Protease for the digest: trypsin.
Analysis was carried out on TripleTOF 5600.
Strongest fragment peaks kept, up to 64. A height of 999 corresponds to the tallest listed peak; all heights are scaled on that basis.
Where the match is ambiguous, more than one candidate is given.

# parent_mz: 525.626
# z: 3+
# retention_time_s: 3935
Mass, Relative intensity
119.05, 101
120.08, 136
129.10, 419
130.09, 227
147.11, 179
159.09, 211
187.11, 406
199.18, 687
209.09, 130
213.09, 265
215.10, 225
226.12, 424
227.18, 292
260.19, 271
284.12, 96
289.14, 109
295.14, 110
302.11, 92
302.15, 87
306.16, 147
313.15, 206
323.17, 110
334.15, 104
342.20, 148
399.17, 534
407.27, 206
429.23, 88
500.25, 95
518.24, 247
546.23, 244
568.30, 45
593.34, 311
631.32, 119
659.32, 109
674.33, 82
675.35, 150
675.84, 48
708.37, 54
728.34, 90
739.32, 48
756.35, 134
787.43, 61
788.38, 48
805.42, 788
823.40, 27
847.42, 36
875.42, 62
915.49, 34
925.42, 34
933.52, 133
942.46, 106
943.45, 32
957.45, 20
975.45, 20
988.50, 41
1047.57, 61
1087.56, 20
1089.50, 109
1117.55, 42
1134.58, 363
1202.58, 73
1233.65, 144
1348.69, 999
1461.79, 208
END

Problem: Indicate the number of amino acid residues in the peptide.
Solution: The peptide has 13 residues.

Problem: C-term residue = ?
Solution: K, that is, lysine.

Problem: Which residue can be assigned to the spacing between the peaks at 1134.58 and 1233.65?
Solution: gap=99.07; residue=valine (V); residue mass=99.07

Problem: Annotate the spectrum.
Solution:
y1 147.11
y2 260.19
y3 407.27
y4 593.34
y5 708.37
y6 805.42
y7 933.52
y8 1047.57
y9 1134.58
y10 1233.65
y11 1348.69
y12 1461.79
b2 227.18
b3 342.20
y1-H2O 129.10
y1-NH3 130.09
y7-H2O 915.49
y9-NH3 1117.55
a2 199.18
internal VS 187.11
internal PD 213.09
internal DV 215.10
internal WF-CO 306.16
internal WF 334.15
internal PDW 399.17
internal PDWF 546.23
internal PDWFL 659.32
immonium F 120.08
immonium W 159.09

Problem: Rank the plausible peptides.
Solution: LIDVSNKPDWFLK
Confidence in the match: 0.99